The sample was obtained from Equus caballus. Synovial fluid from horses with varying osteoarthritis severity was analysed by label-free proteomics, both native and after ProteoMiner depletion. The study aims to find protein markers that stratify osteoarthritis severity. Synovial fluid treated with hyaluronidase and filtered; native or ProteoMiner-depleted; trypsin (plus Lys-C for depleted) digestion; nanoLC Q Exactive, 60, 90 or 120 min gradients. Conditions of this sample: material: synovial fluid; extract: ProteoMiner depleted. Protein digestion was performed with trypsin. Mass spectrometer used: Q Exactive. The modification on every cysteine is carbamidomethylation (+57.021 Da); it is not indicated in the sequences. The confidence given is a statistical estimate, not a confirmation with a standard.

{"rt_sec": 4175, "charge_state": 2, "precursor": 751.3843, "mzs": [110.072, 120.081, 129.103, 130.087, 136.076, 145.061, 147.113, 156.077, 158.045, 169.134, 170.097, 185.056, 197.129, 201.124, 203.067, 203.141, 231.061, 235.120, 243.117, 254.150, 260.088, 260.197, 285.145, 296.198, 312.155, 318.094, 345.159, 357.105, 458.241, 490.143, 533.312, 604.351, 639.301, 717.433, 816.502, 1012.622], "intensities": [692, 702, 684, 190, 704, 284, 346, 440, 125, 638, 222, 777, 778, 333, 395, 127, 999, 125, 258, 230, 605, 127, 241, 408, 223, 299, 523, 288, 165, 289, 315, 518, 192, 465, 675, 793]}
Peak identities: y1 at 147.113, y2 at 260.197, y4 at 533.312, y5 at 604.351, y6 at 717.433, y7 at 816.502, y9 at 1012.622, b2 at 231.061, b3 at 318.094, b5 at 490.143, y1-H2O at 129.103, y1-NH3 at 130.087, b4-H2O at 357.105, a2 at 203.067, internal-DSG at 260.088, internal-PVV at 296.198, internal-DPV at 312.155, internal-IAC at 345.159, internal-IACL at 458.241
Suggested sequence: N(deam)DSGDPVVIACLIK
Probability: 0.98
Also possible: nothing close
Modified residues: deamidation on N1
Share of listed intensity explained: 55%
Observed mass: 1500.754 Da
Order not shown by the fragments: N1-D2, G4-D5, P6-V7, C11-L12